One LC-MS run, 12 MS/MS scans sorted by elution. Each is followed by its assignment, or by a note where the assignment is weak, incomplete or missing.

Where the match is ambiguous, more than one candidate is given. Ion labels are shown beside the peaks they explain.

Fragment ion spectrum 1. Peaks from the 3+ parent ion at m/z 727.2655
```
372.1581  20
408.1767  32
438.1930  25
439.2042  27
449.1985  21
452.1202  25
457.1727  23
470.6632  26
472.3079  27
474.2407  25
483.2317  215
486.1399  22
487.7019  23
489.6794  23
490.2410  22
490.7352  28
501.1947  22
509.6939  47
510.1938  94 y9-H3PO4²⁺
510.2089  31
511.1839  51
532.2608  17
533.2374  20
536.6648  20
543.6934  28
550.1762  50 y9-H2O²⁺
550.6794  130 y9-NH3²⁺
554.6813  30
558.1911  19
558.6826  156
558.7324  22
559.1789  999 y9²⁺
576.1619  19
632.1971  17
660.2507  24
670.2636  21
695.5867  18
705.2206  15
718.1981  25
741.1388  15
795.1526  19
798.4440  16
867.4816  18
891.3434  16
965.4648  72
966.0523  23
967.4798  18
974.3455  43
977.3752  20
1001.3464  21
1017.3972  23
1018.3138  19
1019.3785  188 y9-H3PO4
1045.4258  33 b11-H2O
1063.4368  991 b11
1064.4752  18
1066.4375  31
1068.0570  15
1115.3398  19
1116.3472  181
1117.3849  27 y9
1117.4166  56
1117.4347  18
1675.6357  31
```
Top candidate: DEASDKSGSGEDESS(+79.97)EDEAR - speculative, 20%; DEASDKSGSGEDES(+79.97)SEDEAR - speculative, 15%; WKC(+57.02)DRENDC(+57.02)GDWS(+79.97)DEK - speculative, 10%

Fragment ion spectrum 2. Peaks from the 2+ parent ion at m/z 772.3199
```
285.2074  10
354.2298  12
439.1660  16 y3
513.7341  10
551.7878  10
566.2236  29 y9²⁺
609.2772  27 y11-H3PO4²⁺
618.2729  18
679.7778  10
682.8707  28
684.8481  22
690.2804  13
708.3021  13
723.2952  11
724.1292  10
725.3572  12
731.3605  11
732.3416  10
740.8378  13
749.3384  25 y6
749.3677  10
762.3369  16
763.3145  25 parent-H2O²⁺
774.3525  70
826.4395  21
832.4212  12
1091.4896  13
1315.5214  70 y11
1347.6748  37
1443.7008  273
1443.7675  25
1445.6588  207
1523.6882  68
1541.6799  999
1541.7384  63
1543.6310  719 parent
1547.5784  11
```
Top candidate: VEPSSQS(+79.97)PGRS(+79.97)PR - fair, 65%; VEPSS(+79.97)QSPGRS(+79.97)PR - speculative, 20%
Localization is not certain.

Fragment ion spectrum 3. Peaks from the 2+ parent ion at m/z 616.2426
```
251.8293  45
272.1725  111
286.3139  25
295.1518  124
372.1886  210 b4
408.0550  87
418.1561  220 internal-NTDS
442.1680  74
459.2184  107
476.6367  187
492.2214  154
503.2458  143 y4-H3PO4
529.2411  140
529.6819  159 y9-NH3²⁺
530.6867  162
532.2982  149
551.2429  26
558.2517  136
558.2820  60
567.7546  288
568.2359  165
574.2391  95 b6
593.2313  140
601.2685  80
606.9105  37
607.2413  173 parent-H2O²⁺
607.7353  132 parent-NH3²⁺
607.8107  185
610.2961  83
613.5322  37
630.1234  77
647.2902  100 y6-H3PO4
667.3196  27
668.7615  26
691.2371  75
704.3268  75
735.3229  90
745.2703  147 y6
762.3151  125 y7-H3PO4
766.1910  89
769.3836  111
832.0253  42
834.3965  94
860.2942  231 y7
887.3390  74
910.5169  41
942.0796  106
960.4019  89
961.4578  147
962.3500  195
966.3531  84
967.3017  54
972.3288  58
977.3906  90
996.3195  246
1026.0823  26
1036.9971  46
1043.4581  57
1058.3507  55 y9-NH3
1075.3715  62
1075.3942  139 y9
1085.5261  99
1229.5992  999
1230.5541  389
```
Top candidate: GVNTDSGS(+79.97)VC(+57.02)R - good, 90%; GVNTDS(+79.97)GSVC(+57.02)R - speculative, 10%
Localization is not certain.

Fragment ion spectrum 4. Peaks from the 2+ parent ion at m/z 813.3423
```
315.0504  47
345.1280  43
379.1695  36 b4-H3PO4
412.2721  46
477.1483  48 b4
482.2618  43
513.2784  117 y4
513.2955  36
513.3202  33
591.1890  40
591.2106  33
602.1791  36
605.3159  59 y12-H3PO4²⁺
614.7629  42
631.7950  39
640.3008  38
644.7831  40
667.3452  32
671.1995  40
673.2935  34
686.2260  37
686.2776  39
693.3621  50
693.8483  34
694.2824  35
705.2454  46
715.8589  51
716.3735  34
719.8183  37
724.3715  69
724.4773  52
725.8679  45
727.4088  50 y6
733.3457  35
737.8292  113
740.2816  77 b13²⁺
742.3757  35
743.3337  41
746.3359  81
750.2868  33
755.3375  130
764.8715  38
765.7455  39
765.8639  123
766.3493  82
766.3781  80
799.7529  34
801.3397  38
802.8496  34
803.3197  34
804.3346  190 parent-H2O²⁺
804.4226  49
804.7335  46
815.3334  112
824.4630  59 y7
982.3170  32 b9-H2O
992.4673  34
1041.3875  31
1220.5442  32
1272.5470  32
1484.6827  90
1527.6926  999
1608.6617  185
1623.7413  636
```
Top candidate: T(+79.97)HSAGTS(+79.97)PTITHQK - tentative, 50%; T(+79.97)HSAGT(+79.97)SPTITHQK - speculative, 25%; THS(+79.97)AGTS(+79.97)PTITHQK - speculative, 5%
Localization is not certain.

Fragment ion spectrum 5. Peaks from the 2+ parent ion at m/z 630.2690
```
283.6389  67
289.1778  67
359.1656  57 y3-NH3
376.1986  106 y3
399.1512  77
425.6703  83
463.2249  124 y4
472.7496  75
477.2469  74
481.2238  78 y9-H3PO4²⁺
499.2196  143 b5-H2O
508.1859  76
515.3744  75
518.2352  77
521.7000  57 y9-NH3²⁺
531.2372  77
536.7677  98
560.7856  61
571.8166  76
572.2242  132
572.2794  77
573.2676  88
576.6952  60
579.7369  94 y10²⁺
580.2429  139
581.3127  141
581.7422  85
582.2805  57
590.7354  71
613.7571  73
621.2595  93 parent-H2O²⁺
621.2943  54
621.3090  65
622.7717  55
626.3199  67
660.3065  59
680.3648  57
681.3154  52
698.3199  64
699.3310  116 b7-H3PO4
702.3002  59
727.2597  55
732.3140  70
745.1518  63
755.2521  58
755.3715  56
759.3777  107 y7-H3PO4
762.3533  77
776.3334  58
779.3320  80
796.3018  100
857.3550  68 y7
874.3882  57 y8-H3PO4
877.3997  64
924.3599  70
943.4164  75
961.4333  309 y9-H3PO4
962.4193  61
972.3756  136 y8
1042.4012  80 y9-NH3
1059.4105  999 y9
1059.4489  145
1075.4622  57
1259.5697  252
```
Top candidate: TVSDNS(+79.97)LSNSR - firm, 98%

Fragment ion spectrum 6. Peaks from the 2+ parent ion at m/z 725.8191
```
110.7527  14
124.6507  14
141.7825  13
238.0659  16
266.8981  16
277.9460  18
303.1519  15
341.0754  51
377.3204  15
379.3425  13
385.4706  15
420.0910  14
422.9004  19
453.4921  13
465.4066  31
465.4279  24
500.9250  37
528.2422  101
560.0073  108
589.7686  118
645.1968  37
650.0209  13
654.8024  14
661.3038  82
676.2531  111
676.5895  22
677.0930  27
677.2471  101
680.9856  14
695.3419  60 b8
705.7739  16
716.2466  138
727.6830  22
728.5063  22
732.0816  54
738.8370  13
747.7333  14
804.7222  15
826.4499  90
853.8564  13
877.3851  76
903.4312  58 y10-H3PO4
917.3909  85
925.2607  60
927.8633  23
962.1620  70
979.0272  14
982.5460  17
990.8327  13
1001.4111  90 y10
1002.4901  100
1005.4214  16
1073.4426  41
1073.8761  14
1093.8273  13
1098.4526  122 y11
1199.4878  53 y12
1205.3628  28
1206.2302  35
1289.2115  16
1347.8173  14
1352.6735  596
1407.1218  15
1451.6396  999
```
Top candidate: PGPTPSGTNVGSS(+79.97)GR - tentative, 40%; PGPTPSGTNVGS(+79.97)SGR - tentative, 40%; PGPTPSGT(+79.97)NVGSSGR - speculative, 5%
Localization is not certain.

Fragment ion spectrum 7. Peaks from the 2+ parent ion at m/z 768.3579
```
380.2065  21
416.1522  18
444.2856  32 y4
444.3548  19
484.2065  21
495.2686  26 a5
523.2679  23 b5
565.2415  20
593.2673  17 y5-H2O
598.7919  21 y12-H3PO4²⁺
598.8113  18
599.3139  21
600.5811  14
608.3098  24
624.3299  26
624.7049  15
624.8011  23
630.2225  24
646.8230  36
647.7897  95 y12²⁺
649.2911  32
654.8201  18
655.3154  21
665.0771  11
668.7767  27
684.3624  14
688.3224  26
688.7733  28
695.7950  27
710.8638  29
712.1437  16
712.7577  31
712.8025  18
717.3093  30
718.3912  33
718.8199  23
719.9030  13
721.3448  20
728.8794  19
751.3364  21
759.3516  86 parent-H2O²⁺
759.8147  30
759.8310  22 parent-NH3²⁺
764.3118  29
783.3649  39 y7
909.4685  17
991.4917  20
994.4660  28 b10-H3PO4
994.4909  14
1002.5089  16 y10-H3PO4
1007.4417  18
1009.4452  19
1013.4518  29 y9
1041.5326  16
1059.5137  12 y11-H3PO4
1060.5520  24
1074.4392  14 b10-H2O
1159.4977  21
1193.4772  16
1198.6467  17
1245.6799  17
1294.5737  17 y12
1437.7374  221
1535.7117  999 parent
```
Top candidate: LQHGSTETAS(+79.97)PSIK - fair, 75%; LQHGSTET(+79.97)ASPSIK - speculative, 15%
Localization is not certain.

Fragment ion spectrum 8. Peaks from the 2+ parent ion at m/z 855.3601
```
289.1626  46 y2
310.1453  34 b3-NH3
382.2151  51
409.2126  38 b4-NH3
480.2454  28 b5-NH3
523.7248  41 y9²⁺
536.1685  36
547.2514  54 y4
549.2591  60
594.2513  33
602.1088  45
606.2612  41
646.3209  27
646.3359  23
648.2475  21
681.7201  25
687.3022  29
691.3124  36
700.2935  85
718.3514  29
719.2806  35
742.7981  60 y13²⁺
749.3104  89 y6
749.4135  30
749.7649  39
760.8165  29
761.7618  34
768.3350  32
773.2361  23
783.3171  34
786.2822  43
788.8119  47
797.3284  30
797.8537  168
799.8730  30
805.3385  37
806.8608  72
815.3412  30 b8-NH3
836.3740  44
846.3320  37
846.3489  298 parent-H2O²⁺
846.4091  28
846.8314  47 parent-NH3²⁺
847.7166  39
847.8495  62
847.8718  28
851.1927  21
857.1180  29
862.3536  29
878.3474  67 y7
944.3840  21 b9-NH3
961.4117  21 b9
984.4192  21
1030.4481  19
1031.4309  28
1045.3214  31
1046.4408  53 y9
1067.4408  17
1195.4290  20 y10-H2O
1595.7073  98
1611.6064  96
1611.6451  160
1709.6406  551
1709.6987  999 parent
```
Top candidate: QPTVAS(+79.97)PAESDEENR - good, 90%

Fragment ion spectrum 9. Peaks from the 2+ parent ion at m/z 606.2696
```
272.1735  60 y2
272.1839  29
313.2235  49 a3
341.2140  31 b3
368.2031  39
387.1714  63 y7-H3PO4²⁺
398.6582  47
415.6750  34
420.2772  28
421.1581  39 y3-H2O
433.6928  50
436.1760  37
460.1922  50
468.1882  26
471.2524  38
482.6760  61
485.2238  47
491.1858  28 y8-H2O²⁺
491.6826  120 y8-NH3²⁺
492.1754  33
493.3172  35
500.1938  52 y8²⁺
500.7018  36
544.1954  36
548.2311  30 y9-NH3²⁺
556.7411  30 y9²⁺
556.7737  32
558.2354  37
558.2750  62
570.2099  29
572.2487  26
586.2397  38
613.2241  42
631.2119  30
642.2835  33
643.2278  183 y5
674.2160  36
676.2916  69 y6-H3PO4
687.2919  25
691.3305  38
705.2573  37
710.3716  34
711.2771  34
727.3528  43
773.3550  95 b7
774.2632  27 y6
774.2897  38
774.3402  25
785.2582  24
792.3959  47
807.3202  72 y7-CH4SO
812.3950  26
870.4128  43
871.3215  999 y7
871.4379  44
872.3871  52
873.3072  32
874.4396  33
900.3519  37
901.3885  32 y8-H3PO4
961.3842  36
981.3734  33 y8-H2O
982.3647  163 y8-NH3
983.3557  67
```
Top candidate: VIQPMGM(+15.99)S(+79.97)PR - good, 90%; VIQPM(+15.99)GMS(+79.97)PR - speculative, 10%
Localization is not certain.

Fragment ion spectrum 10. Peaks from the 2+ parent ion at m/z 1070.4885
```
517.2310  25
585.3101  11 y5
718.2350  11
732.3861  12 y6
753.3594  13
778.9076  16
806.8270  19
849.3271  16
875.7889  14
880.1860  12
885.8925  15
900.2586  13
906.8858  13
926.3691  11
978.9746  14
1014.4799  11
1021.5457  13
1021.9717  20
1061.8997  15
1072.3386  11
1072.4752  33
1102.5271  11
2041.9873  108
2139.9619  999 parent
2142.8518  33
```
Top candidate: LQEDPNYS(+79.97)PQRFPNAQR - tentative, 50%; LQEDPNY(+79.97)SPQRFPNAQR - speculative, 10%
Localization is not certain.

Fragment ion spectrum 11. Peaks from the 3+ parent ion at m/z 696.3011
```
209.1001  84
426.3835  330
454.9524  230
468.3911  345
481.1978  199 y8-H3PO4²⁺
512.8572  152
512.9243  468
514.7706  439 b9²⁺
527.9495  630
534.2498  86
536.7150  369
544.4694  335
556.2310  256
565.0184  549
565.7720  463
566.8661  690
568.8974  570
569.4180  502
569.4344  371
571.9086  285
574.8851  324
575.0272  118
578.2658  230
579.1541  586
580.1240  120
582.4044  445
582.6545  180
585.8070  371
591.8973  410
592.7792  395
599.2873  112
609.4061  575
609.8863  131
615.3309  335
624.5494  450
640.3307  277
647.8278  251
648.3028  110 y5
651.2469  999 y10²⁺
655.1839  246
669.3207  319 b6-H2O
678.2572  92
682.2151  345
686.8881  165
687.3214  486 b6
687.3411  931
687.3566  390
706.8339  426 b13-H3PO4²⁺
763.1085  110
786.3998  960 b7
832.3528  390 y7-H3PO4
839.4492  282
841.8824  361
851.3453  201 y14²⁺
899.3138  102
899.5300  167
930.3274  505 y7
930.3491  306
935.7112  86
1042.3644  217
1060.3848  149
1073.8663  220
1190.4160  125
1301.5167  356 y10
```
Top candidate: KQEETAVLEEDS(+79.97)ADWEK - good, 90%

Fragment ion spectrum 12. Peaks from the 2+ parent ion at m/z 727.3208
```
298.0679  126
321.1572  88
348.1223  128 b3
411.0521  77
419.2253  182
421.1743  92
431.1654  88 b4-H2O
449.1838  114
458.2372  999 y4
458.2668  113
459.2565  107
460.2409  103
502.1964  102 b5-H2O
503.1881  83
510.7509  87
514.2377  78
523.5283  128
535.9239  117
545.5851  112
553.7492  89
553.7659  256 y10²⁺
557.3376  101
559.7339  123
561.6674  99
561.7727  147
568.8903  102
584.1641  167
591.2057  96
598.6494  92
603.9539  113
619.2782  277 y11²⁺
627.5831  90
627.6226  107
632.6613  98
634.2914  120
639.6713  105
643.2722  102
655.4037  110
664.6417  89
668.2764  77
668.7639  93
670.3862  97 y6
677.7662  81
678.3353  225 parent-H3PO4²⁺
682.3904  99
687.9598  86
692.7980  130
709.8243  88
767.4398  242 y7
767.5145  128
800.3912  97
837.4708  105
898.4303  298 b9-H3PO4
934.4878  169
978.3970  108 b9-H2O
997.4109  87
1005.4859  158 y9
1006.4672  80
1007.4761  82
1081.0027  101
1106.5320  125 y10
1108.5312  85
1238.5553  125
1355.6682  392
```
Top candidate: SEMTAS(+79.97)PLVGPER - firm, 98%

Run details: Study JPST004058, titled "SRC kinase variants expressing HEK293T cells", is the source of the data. The sample comes from Homo sapiens. HEK293T cells expressing GFP-fused SRC kinase domain variants were compared with GFP-only control cells. Phosphopeptides were enriched and analysed by phosphoproteomics to study the effects of the variants. Digestion of the proteins employed trypsin.